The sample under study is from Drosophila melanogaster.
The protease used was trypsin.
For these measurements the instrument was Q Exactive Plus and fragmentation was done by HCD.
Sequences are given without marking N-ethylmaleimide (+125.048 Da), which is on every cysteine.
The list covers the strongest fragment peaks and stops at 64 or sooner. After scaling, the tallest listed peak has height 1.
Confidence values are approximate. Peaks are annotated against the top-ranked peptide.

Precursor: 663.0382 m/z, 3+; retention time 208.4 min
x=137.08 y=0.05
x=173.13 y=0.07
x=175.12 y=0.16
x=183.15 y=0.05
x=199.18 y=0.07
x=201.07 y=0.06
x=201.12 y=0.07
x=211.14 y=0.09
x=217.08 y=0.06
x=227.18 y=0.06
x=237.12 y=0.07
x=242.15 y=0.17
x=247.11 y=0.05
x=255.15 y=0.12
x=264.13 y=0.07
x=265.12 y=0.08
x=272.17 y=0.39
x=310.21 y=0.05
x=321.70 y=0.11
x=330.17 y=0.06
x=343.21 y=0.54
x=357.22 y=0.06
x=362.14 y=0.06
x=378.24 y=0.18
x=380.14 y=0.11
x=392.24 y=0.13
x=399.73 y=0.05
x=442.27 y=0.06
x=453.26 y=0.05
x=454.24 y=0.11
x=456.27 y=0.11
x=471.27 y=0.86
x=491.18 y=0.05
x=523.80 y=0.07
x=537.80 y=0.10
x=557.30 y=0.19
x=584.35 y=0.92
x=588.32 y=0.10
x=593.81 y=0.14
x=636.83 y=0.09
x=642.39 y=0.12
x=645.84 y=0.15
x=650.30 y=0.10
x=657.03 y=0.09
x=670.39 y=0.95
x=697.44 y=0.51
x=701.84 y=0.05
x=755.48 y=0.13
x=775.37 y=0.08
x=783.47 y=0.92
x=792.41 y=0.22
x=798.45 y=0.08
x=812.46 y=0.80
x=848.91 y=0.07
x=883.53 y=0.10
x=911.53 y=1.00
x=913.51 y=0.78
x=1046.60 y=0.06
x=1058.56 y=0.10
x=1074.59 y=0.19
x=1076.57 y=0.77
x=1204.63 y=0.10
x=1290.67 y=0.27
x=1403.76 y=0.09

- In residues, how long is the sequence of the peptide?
  Number of residues: 17.

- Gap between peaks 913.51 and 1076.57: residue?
  The observed gap, 163.06, agrees with the residue mass of tyrosine (Y), 163.06.

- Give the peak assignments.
  173.13	a2
175.12	y1
199.18	internal LL-CO
201.12	b2
217.08	internal TD
227.18	internal LL
237.12	internal YT-CO
242.15	internal LQ
247.11	internal YT-H2O
255.15	y2-NH3
265.12	internal YT
272.17	y2
330.17	internal TDL
343.21	y3
357.22	b3
362.14	internal YTD-H2O
380.14	internal YTD
392.24	b7++
453.26	y4-H2O
454.24	y4-NH3
456.27	b8++
471.27	y4
537.80	b9++
557.30	b5
584.35	y5
588.32	b10++
593.81	y10-H2O++
636.83	b11-H2O++
642.39	a6
645.84	b11++
657.03	precursor-H2O+++
670.39	b6
697.44	y6
755.48	a7
783.47	b7
812.46	y7
883.53	a8
911.53	b8
913.51	y8
1046.60	a9
1058.56	y9-H2O
1074.59	b9
1076.57	y9
1204.63	y10
1290.67	b11
1403.76	b12

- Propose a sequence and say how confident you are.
  1) SLREALLQYTDLLQAPR (high)

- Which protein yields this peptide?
  Protein MON2 homolog (mon2, Q9VLT1), residues 1650 to 1666.